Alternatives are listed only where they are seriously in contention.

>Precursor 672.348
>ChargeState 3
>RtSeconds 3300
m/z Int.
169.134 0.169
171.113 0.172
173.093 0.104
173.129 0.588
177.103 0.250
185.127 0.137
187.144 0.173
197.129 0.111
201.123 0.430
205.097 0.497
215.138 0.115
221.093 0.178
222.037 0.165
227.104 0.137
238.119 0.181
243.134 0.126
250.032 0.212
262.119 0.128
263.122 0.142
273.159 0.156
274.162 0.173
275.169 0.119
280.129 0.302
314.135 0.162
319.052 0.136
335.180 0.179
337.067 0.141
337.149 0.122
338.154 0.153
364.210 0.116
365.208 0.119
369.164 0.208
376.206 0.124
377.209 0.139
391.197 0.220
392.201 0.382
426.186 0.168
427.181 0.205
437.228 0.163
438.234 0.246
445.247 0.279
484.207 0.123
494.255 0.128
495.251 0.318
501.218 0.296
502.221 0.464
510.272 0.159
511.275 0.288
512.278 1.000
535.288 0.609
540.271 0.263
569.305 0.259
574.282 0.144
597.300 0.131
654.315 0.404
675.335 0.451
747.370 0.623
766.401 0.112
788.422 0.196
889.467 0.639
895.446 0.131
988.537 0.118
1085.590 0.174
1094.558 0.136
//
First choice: TVIESSPESPVTITEPYR(+10) (secure, 99%)
Formula: C82[13C]6H141N17[15N]4O32 | Theoretical neutral mass: 2014.0134 Da | Share of listed intensity explained: 28% | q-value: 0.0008 | From protein: Gem-associated protein 5 (GEMIN5, Q8TEQ6) | Protein positions: 616-633 | Measured neutral mass: 2014.022 Da
Peak identities: a2+ at 173.129, y1+ at 185.127, b2+ at 201.123, int(SPE) at 314.135, y3+ at 445.247, b5-H2O+ at 512.278, y4+ at 574.282, y5+ at 675.335, y6+ at 788.422, y7+ at 889.467, y8+ at 988.537, y9+ at 1085.590

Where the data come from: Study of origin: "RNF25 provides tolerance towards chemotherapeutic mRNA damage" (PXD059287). Organism of origin: Homo sapiens. Sample conditions: strain: HAP1; material: cells; dose: 5 µM; time: 4 hours; extract: diGly (ubiquitin remnant) peptide enrichment. Protease: trypsin. Instrument and fragmentation method: Q Exactive Plus, HCD.